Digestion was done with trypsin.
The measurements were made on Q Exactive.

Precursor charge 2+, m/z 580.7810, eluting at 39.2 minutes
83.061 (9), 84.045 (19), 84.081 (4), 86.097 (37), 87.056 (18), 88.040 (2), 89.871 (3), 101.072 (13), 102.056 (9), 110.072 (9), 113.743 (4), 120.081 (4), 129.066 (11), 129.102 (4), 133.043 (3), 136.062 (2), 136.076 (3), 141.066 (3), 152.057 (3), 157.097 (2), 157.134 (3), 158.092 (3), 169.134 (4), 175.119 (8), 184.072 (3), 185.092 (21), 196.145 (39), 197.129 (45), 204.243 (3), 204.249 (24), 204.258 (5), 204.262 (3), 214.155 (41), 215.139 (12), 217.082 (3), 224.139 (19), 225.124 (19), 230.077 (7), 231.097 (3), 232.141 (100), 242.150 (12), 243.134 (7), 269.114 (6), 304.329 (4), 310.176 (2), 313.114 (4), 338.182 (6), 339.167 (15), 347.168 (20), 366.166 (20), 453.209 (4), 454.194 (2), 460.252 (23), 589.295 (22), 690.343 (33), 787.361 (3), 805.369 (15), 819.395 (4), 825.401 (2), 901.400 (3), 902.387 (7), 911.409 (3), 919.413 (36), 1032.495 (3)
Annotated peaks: 175.12 is y1 +R; 232.14 is y2 +G; 347.17 is y3 +D; 460.25 is y4 +L; 589.30 is y5 +E; 690.34 is y6 +T; 805.37 is y7 +D; 919.41 is y8 +N; 1032.50 is y9 +L; 242.15 is b2 +QL; 158.09 is y1-NH3; 787.36 is y7-H2O; 901.40 is y8-H2O; 902.39 is y8-NH3; 224.14 is b2-H2O; 225.12 is b2-NH3; 338.18 is b3-H2O; 339.17 is b3-NH3; 453.21 is b4-H2O; 454.19 is b4-NH3; 911.41 is b8-H2O; 101.07 is a1; 214.16 is a2; 215.14 is internal EL-CO; 217.08 is internal DT; 230.08 is internal ND; 231.10 is internal TE; 243.13 is internal EL; 84.05 is imm E-H2O; 86.10 is imm L/I; 87.06 is imm N; 88.04 is imm D; 102.06 is imm E
Possible sequences:
* QLNDTELDGR (confidence 99%)
Mods: none
Molecular formula: C46H77N15O20
Precursor error: +0.4 ppm
Matched intensity: 67%
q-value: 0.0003
Stretches of unproven order: none